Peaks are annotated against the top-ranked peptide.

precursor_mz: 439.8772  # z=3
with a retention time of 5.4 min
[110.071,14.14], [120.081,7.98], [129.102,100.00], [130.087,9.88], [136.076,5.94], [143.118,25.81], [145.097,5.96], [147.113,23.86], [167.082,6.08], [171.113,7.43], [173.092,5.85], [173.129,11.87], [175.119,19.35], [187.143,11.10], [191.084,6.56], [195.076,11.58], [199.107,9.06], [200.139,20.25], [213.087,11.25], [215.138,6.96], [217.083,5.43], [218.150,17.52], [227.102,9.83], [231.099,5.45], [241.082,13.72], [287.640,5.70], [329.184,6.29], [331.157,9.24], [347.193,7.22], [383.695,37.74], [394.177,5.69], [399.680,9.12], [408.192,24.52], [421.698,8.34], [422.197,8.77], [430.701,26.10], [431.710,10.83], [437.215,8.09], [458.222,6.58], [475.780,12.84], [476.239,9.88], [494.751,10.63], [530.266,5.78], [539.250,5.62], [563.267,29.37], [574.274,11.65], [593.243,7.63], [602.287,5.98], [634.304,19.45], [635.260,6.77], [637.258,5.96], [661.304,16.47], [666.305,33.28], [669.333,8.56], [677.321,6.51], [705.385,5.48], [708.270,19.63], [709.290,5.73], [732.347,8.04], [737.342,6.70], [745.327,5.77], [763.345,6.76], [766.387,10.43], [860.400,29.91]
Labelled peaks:
  147.11 y1 +K
  218.15 y2 +A
  347.19 y3 +E
  476.24 y4 +E
  563.27 y5 +S
  634.30 y6 +A
  763.35 y7 +E
  860.40 y8 +P
  430.70 y8²⁺
  494.75 y9²⁺ +K
  530.27 y10²⁺ +A
  458.22 b4
  421.70 b8²⁺
  129.10 y1-H2O
  130.09 y1-NH3
  200.14 y2-H2O
  329.18 y3-H2O
  241.08 b2-H2O
  666.31 b6-H2O
  737.34 b7-H2O
  231.10 a2
  422.20 b8²⁺ isotope
Putative peptide: EEAKPEASEEAK (99%)
Modifications: none | Formula: C54H88N14O24 | Error: +0.1 ppm | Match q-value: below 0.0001 | Observed mass: 1316.610 Da

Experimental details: Biological source: Scophthalmus maximus. The sample was digested using trypsin. The fragmentation method was HCD, and the measurements were made on Q Exactive HF.